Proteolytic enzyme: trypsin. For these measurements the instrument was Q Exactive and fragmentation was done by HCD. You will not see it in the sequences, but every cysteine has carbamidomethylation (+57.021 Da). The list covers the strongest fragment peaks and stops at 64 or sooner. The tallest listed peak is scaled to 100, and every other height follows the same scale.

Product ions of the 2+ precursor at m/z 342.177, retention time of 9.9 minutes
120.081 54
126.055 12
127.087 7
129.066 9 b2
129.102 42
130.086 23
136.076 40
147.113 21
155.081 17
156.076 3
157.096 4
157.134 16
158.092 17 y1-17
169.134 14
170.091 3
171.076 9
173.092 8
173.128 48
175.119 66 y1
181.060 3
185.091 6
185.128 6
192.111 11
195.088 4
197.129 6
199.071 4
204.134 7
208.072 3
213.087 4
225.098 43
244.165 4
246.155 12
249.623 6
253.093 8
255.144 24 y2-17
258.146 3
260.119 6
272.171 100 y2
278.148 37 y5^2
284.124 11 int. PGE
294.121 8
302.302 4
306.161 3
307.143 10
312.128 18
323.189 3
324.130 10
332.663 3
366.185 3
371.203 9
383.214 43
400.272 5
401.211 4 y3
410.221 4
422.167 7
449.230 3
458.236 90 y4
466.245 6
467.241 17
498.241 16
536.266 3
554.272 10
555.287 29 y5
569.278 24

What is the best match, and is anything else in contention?
GAPGEPR
Conf.: highly likely

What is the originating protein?
Homeobox protein Hox-B13 (Hoxb13, P70321), residues 154 to 160; number of other genes with the same peptide: 1.

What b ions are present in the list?
b2.

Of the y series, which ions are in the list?
y1, y2, y3, y4 and y5.